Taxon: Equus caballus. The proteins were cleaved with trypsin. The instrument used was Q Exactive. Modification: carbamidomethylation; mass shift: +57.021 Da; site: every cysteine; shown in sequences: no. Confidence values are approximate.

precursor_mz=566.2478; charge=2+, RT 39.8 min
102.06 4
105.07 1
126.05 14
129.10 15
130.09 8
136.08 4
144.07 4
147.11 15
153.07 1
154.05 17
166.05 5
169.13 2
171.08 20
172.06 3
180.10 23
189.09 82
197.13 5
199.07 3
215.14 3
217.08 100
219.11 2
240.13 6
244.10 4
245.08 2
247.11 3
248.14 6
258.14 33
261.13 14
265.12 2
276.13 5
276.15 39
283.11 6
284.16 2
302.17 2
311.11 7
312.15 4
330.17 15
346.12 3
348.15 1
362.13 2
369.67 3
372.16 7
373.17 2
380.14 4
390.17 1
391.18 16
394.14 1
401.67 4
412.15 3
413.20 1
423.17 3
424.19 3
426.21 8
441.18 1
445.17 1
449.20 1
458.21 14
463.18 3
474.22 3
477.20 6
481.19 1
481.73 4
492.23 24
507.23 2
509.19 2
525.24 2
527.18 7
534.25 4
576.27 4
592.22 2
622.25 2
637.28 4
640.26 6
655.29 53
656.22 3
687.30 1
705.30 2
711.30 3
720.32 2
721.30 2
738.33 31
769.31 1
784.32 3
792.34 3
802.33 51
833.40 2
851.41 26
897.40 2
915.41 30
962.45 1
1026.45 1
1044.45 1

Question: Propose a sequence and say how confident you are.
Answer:
1. SEIM(ox)YTDEK [confident]

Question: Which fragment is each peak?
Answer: 102.06 -> immonium E, 129.10 -> y1-H2O, 130.09 -> y1-NH3, 136.08 -> immonium Y, 147.11 -> y1, 189.09 -> a2, 199.07 -> b2-H2O, 217.08 -> b2, 245.08 -> int. DE, 247.11 -> int. YT-H2O, 258.14 -> y2-H2O, 261.13 -> int. IM(ox), 265.12 -> int. YT, 276.15 -> y2, 283.11 -> int. M(ox)Y-CO, 302.17 -> a3, 311.11 -> int. M(ox)Y, 312.15 -> b3-H2O, 330.17 -> b3, 346.12 -> int. TDE, 362.13 -> int. YTD-H2O, 369.67 -> y6-CH4SO++, 372.16 -> int. EIM(ox)-H2O, 373.17 -> y3-H2O, 380.14 -> int. YTD, 390.17 -> int. EIM(ox), 391.18 -> y3, 394.14 -> int. M(ox)YT-H2O, 401.67 -> y6++, 412.15 -> int. M(ox)YT, 413.20 -> b4-CH4SO, 424.19 -> int. IM(ox)Y, 426.21 -> y7-CH4SO++, 449.20 -> y7-H2O++, 458.21 -> y7++, 474.22 -> y4-H2O, 477.20 -> b4, 492.23 -> y4, 525.24 -> int. IM(ox)YT, 527.18 -> int. M(ox)YTD, 534.25 -> precursor-CH4SO++, 576.27 -> b5-CH4SO, 622.25 -> b5-H2O, 637.28 -> y5-H2O, 640.26 -> b5, 655.29 -> y5, 738.33 -> y6-CH4SO, 784.32 -> y6-H2O, 792.34 -> b7-CH4SO, 802.33 -> y6, 851.41 -> y7-CH4SO, 897.40 -> y7-H2O, 915.41 -> y7, 1026.45 -> y8-H2O, 1044.45 -> y8

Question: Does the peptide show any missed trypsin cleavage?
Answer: Count: 0.

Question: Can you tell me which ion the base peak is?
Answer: m/z 217.08, ion b2, the first 2 residues (SE), charge 1+.